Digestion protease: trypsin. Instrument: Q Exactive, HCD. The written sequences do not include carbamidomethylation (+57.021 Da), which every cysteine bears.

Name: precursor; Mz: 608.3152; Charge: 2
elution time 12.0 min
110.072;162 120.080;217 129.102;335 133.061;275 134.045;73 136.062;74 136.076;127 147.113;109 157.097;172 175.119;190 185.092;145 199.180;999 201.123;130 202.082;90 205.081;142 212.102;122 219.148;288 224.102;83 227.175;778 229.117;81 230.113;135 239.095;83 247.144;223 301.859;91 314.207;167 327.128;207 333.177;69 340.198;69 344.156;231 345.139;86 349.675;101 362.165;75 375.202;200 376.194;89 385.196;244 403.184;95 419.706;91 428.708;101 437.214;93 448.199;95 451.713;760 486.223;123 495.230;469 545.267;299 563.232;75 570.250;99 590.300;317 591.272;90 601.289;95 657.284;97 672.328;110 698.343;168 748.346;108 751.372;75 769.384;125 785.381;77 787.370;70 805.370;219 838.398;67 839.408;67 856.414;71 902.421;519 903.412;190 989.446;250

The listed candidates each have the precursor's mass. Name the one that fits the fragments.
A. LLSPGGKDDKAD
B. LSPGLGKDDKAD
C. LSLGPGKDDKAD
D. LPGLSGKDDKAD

Choice A, LLSPGGKDDKAD. Matching the b and y ions to the spectrum gives 14 for A, 7 for B, 10 for C and 6 for D.

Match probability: 99%
Interpreted peaks: 134.045 [y1]; 157.097 [int SP-28]; 185.092 [int SP]; 199.180 [a2]; 201.123 [int LS]; 205.081 [y2]; 212.102 [int PGG]; 227.175 [b2]; 314.207 [b3]; 333.177 [y3]; 340.198 [int PGGK]; 403.184 [y8^2+]; 448.199 [y4]; 451.713 [y9^2+]; 486.223 [y10-18^2+]; 495.230 [y10^2+]; 563.232 [y5]; 570.250 [int PGGKDD]; 748.346 [y7]; 805.370 [y8]; 902.421 [y9]; 989.446 [y10]